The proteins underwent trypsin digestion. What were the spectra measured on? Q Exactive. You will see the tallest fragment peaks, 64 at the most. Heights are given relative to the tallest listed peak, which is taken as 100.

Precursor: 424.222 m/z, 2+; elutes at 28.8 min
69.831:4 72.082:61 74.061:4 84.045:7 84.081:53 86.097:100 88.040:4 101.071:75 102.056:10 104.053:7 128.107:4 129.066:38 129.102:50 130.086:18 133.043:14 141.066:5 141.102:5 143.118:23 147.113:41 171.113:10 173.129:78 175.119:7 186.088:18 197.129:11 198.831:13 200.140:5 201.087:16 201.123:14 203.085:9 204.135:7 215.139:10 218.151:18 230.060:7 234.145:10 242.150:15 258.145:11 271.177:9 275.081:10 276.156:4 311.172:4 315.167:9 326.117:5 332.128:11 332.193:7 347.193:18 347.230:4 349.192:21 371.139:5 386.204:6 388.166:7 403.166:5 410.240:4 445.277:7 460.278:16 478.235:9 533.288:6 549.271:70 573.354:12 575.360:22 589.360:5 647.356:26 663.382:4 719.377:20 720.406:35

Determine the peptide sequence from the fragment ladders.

The precursor ion at m/z 424.222 carries charge 2+, so its neutral mass is 846.429 Da.

y series, C-terminal residue first, counted from water plus a proton (19.018):
y1 147.113: +128.095 = K
y2 218.151: +71.038 = A
y3 349.192: +131.041 = M
y4 478.235: +129.043 = E
y5 549.271: +71.036 = A
y7 719.377: +170.106 = a gap consistent with A + V, or G + L/I
Mass difference, last y ion to MH+: 128.06 = a gap consistent with Q, or A + G

b series | from N-terminus | start H+ (1.007):
b 129.066: +128.059 = a gap consistent with Q, or A + G
b 186.088: +57.022 = G

Between the cleavages of b 186.088 and y 549.271, by the precursor mass: 113.09 = L/I

These singly charged ions give only part of the sequence: [128.059]GLAEMAK. Any L could be I.

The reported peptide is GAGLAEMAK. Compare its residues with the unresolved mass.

GA accounts for the 128.059 gap (calc. 128.059).
The peptide's calculated mass is 846.427 Da.

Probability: 0.99
Annotation: imm E-H2O (84.045) | imm K-NH3 (84.081) | imm L/I (86.097) | a2 (101.071) | imm E (102.056) | imm M (104.053) | b2 (129.066) | y1-H2O (129.102) | y1-NH3 (130.086) | y1 (147.113) | b3 (186.088) | y2-H2O (200.140) | y2-NH3 (201.123) | y2 (218.151) | int AGL (242.150) | int AEM (332.128) | y3 (349.192) | int AEMA (403.166) | y4 (478.235) | y5 (549.271) | y7 (719.377)